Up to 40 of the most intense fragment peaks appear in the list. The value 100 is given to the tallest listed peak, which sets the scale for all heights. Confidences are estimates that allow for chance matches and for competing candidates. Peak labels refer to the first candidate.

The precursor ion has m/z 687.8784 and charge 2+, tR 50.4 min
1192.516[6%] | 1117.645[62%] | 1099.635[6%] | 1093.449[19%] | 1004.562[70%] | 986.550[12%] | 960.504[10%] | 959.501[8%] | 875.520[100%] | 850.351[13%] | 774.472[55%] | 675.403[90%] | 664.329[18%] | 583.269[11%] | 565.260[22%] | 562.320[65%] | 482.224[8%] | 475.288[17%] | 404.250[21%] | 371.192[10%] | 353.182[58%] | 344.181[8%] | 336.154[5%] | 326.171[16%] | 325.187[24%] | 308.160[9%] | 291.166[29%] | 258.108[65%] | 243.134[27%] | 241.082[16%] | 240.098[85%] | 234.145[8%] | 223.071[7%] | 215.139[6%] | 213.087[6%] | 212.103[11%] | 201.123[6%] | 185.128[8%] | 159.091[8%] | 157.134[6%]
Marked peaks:
234.15 → y2+ +SK
291.17 → y3+ +G
404.25 → y4+ +L
475.29 → y5+ +A
562.32 → y6+ +S
675.40 → y7+ +I
774.47 → y8+ +V
875.52 → y9+ +T
1004.56 → y10+ +E
1117.65 → y11+ +L
258.11 → b2+ +EQ
371.19 → b3+ +L
986.55 → y10-H2O+
1099.64 → y11-H2O+
240.10 → b2-H2O+
241.08 → b2-NH3+
353.18 → b3-H2O+
482.22 → b4-H2O+
583.27 → b5-H2O+
157.13 → int AL-CO
185.13 → int AL
201.12 → int TV
215.14 → int LE-CO
243.13 → int LE
326.17 → int LET-H2O
344.18 → int LET
Candidates, best first: {"EQLETVISALGSK": "very strong"}
Monoisotopic mass: 1373.7402 Da | Intensity explained: 84% | Cleavages seen: 10 of 12 | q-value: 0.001 | Precursor neutral mass: 1373.742 Da | Cleavage: one end was not made by the enzyme | Residues whose order the peaks leave open: E1-Q2, S12-K13

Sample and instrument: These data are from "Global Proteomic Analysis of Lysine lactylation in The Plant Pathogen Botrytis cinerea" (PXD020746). Conditions of this sample: organism: Botrytis cinerea; strain: B05.10; material: mycelium; genotype: wild type; medium: YEPD; extract: anti-lactyllysine enriched tryptic peptides. The digesting enzyme was trypsin. Instrument: Q Exactive HF; fragmentation: HCD.